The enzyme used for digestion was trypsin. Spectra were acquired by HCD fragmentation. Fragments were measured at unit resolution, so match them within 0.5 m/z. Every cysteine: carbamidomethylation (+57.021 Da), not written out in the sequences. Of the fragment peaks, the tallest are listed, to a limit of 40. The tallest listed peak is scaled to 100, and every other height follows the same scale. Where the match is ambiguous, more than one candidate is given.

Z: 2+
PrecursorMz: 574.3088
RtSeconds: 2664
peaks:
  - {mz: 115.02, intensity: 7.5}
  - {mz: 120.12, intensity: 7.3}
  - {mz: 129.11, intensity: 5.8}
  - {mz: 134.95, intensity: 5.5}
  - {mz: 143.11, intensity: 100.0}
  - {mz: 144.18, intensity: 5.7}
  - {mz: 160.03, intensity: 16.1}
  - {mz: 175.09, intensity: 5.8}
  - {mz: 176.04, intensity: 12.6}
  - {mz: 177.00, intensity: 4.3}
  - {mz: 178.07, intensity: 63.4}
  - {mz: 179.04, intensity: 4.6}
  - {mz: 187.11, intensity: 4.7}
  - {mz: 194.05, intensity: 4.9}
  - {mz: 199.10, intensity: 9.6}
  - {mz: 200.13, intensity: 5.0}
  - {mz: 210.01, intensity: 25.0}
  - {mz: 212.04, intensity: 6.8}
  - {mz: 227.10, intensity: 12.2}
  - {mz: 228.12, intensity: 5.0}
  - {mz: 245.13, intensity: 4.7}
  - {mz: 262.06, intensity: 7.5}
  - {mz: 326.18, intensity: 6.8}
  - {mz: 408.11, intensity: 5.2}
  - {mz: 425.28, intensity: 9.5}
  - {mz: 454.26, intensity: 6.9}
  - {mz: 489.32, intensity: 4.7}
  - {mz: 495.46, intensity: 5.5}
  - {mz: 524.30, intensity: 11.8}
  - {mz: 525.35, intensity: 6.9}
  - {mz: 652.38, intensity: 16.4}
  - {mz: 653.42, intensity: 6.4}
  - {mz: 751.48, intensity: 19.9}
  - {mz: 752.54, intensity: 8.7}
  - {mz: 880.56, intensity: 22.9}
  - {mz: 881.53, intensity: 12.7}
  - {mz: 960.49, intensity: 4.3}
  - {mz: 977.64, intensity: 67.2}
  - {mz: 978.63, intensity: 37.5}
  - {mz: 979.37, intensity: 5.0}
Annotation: y1 +R at 175.09, y2 +S at 262.06, y3 +Y at 425.28, y4 +V at 524.30, y5 +Q at 652.38, y6 +V at 751.48, y7 +E at 880.56, y8 +P at 977.64, y8^2 at 489.32, y2-17 at 245.13, y8-17 at 960.49, a2 at 143.11, y5 M+1 at 653.42, y6 M+1 at 752.54, y7 M+1 at 881.53, y8 M+1 at 978.63
Call: GIPEVQVYSR, probability 99%
Modifications: none
Elemental formula: C51H82N14O16
Calculated mass: 1146.6033 Da
Precursor mass error: -0.2 ppm
Bond coverage: 8 of 9
Neutral mass: 1146.603 Da